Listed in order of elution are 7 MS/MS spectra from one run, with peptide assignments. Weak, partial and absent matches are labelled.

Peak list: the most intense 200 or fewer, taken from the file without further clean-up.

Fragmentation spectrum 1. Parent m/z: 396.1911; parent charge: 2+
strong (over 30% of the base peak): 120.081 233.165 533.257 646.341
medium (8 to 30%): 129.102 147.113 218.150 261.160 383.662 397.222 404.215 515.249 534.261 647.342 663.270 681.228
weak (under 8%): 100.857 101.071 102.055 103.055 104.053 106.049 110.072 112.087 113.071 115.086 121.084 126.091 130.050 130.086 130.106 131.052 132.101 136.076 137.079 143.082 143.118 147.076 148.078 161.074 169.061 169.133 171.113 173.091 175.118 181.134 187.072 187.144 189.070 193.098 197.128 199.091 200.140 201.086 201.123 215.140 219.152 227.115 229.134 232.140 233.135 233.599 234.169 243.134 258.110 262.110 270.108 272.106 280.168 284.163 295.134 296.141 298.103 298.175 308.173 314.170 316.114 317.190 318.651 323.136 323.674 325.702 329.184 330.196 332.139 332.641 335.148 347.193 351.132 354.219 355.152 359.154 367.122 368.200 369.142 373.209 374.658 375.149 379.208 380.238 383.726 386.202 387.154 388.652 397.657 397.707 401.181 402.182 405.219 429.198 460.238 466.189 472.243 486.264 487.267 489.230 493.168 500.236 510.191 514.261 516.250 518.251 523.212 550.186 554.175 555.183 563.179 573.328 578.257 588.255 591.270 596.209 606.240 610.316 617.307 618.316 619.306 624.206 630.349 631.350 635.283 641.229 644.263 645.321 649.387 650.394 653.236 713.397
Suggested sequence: not identified

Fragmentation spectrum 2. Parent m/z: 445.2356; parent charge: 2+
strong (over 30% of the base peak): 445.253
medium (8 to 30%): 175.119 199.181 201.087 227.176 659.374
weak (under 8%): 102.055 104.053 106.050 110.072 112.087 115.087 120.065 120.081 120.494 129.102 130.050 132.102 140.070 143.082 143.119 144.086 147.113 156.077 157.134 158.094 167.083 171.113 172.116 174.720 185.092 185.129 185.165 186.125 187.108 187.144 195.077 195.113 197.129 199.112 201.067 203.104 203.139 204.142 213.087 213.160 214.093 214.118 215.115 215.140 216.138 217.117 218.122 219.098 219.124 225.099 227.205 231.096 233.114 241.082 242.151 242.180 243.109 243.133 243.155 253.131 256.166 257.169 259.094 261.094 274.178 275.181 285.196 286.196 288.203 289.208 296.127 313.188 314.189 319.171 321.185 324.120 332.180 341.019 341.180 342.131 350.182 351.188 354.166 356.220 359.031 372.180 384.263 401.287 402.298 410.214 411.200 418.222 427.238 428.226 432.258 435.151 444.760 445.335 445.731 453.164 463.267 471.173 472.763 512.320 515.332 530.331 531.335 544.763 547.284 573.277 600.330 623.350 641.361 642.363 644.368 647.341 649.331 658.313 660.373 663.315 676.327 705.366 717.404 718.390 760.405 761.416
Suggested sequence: ETEELIR
Match probability: 95%
Cleavages seen: 5 of 6 | Protein match: Chromosome partitioning protein, ParB family (SAMN02745219_00801, A0A1M6D2E4) | Residues: 211-217
Fragment assignments:
- 175.12: y(1)
- 288.20: y(2)
- 401.29: y(3)
- 530.33: y(4)
- 659.37: y(5)
- 231.10: b(2)
- 158.09: y(1)-NH3
- 384.26: y(3)-NH3
- 512.32: y(4)-H2O
- 641.36: y(5)-H2O
- 321.19: y(5)-H2O 2+
- 213.09: b(2)-H2O
- 342.13: b(3)-H2O
- 471.17: b(4)-H2O
- 102.06: a(1)
- 203.10: a(2)
- 356.22: int ELI
- 112.09: imm(R-NH3)
- 214.09: b(2)-H2O M+1
- 289.21: y(2) M+1
- 531.34: y(4) M+1
- 642.36: y(5)-H2O M+1
- 660.37: y(5) M+1

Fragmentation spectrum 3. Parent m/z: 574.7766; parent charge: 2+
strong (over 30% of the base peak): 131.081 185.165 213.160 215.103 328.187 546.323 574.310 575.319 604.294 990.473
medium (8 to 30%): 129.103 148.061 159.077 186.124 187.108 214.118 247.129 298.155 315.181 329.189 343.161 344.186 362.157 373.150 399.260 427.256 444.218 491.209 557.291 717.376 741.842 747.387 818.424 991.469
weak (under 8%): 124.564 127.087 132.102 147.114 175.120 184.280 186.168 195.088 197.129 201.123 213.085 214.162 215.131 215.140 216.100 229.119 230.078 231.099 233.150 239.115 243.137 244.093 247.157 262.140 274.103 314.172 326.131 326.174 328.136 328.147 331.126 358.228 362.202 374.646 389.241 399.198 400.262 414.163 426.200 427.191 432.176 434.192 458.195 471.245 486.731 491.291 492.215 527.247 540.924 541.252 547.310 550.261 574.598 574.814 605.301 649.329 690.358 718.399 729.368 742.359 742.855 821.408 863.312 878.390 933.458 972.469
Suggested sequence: SAGDTILGGDDK
Match probability: 99%
Cleavages seen: 9 of 11 | Protein match: Peptidase T-like protein (SAMN02745219_02233, A0A1M6I7I3) | Residues: 97-108
Fragment assignments:
- 147.11: y(1)
- 262.14: y(2)
- 434.19: y(4)
- 491.21: y(5)
- 604.29: y(6)
- 717.38: y(7)
- 818.42: y(8)
- 933.46: y(9)
- 990.47: y(10)
- 159.08: b(2)
- 216.10: b(3)
- 331.13: b(4)
- 432.18: b(5)
- 129.10: y(1)-H2O
- 972.47: y(10)-H2O
- 486.73: y(10)-H2O 2+
- 414.16: b(5)-H2O
- 527.25: b(6)-H2O
- 131.08: a(2)
- 230.08: int GGD
- 244.09: int AGD
- 274.10: int GDT
- 343.16: int LGGD
- 492.22: y(5) M+1
- 605.30: y(6) M+1
- 991.47: y(10) M+1

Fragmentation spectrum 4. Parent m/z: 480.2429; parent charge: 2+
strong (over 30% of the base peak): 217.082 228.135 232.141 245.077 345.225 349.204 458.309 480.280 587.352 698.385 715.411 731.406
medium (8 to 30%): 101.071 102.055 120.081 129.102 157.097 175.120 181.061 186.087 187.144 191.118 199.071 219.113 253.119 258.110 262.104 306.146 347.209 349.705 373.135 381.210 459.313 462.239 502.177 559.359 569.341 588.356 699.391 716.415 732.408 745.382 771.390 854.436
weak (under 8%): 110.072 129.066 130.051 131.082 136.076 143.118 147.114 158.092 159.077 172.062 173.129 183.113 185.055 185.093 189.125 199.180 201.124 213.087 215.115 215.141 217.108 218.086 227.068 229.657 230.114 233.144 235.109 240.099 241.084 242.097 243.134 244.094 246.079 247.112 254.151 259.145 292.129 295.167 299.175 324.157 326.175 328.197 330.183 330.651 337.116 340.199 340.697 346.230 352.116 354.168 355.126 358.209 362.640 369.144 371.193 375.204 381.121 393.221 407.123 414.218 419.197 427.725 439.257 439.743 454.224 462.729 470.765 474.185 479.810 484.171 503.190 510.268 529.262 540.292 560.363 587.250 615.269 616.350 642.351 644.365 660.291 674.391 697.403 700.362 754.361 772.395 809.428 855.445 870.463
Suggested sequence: DEQELIGR
Match probability: 95%
Cleavages seen: 6 of 7
Fragment assignments:
- 175.12: y(1)
- 232.14: y(2)
- 345.23: y(3)
- 458.31: y(4)
- 229.66: y(4) 2+
- 587.35: y(5)
- 715.41: y(6)
- 358.21: y(6) 2+
- 245.08: b(2)
- 373.14: b(3)
- 502.18: b(4)
- 158.09: y(1)-NH3
- 215.12: y(2)-NH3
- 328.20: y(3)-NH3
- 569.34: y(5)-H2O
- 697.40: y(6)-H2O
- 698.39: y(6)-NH3
- 349.20: y(6)-H2O 2+
- 414.22: y(7)-NH3 2+
- 227.07: b(2)-H2O
- 355.13: b(3)-H2O
- 484.17: b(4)-H2O
- 217.08: a(2)
- 474.19: a(4)
- 215.14: int EL-CO
- 230.11: int EQ-CO
- 240.10: int EQ-H2O
- 243.13: int EL
- 258.11: int EQ
- 371.19: int QEL
- 101.07: imm(Q)
- 102.06: imm(E)
- 218.09: a(2) M+1
- 233.14: y(2) M+1
- 246.08: b(2) M+1
- 346.23: y(3) M+1
- 349.71: y(6)-H2O 2+ M+1
- 459.31: y(4) M+1
- 588.36: y(5) M+1
- 699.39: y(6)-NH3 M+1
- 716.42: y(6) M+1

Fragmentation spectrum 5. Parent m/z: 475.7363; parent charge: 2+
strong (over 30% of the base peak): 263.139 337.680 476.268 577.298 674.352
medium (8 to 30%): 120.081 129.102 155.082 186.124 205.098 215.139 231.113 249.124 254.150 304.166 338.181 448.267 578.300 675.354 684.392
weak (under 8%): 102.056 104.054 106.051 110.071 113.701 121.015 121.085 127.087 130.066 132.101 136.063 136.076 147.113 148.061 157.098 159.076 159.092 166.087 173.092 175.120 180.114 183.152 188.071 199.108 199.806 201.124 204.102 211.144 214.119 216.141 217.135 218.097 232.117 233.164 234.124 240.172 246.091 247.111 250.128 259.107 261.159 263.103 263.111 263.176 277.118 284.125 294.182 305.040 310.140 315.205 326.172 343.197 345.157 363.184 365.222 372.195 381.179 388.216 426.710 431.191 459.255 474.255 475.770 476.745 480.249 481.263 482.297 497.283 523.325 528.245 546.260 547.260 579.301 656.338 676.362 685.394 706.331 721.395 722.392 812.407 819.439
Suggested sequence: EFPPDAFK
Match probability: 90%
Cleavages seen: 6 of 7 | Protein match: TRAP-type C4-dicarboxylate transport system, substrate-binding protein (SAMN02745219_00230, A0A1M6APT6) | Residues: 143-150
Fragment assignments:
- 147.11: y(1)
- 294.18: y(2)
- 365.22: y(3)
- 480.25: y(4)
- 577.30: y(5)
- 674.35: y(6)
- 337.68: y(6) 2+
- 277.12: b(2)
- 129.10: y(1)-H2O
- 656.34: y(6)-H2O
- 259.11: b(2)-H2O
- 102.06: a(1)
- 249.12: a(2)
- 284.13: int PDA
- 310.14: int PPD
- 381.18: int PPDA
- 431.19: int PDAF
- 528.25: int PPDAF
- 120.08: imm(F)
- 121.09: imm(F) M+1
- 250.13: a(2) M+1
- 338.18: y(6) 2+ M+1
- 578.30: y(5) M+1
- 579.30: y(5) M+2
- 675.35: y(6) M+1
- 676.36: y(6) M+2

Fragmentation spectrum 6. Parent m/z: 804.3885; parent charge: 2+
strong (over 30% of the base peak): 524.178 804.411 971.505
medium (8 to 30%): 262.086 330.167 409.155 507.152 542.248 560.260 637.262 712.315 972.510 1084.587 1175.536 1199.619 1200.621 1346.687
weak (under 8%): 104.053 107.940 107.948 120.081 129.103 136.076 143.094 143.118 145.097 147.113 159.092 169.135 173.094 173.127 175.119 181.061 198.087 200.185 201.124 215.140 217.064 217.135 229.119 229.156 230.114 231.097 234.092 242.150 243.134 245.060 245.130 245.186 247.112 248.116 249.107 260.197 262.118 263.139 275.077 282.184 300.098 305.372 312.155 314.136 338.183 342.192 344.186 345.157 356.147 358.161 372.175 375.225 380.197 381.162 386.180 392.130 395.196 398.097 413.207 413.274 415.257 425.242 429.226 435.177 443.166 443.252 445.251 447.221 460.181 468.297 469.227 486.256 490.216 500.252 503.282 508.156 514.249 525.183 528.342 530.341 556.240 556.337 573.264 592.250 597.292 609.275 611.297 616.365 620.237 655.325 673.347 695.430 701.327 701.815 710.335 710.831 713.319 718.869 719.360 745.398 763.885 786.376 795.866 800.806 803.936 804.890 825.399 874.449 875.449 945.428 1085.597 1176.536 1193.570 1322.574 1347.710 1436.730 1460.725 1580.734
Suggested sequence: M(ox)NFDLPEELQDIK
Match probability: 99%
Cleavages seen: 11 of 12 | Protein match: Glutaryl-CoA dehydrogenase (Non-decarboxylating) (SAMN02745218_00594, A0A1M4UXI9) | Residues: 1-13
Fragment assignments:
- 147.11: y(1)
- 260.20: y(2)
- 375.23: y(3)
- 503.28: y(4)
- 616.37: y(5)
- 874.45: y(7)
- 971.51: y(8)
- 486.26: y(8) 2+
- 1084.59: y(9)
- 1199.62: y(10)
- 1346.69: y(11)
- 1460.73: y(12)
- 262.09: b(2)
- 409.16: b(3)
- 524.18: b(4)
- 637.26: b(5)
- 129.10: y(1)-H2O
- 198.09: b(2)-CH4SO
- 245.06: b(2)-NH3
- 345.16: b(3)-CH4SO
- 392.13: b(3)-NH3
- 460.18: b(4)-CH4SO
- 507.15: b(4)-NH3
- 573.26: b(5)-CH4SO
- 620.24: b(5)-NH3
- 234.09: a(2)
- 381.16: a(3)
- 795.87: precursor-NH3 2+
- 201.12: int DL-CO
- 215.14: int EL-CO
- 229.12: int DL
- 242.15: int LQ
- 243.13: int EL
- 262.12: int NF
- 356.15: int PEE
- 372.18: int EEL
- 469.23: int LPEE
- 597.29: int PEELQ
- 712.32: int PEELQD
- 104.05: imm(M)
- 120.08: imm(F)
- 508.16: b(4)-NH3 M+1
- 525.18: b(4) M+1
- 713.32: int PEELQD M+1
- 875.45: y(7) M+1
- 972.51: y(8) M+1
- 1085.60: y(9) M+1
- 1200.62: y(10) M+1

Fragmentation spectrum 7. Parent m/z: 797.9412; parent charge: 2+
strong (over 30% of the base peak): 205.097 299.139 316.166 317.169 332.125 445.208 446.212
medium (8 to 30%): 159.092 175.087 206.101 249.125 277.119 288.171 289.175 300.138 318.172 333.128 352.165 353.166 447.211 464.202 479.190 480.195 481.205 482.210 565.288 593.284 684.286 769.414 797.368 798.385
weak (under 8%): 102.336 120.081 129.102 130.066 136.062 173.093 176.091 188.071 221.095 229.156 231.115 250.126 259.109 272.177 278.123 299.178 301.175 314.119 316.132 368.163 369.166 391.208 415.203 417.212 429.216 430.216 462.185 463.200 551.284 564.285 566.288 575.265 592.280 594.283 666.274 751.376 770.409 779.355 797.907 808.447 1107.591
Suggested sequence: not identified

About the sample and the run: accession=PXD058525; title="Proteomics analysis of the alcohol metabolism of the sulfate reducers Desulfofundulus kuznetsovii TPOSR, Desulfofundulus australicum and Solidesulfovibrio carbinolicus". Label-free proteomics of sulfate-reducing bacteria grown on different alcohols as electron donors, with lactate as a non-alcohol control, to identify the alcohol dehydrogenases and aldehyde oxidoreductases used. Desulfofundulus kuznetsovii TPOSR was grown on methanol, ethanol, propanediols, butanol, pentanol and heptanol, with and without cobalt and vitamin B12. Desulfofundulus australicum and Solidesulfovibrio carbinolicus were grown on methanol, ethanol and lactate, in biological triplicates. Sample conditions: organism: Desulfofundulus kuznetsovii; strain: TPOSR; material: cells; genotype: wild type; treatment: electron donor: lactate (control); dose: 20 mM; time: mid-exponential phase; setting: 55 °C. Digestion: trypsin. Run on Orbitrap Exploris 480, fragmented with HCD.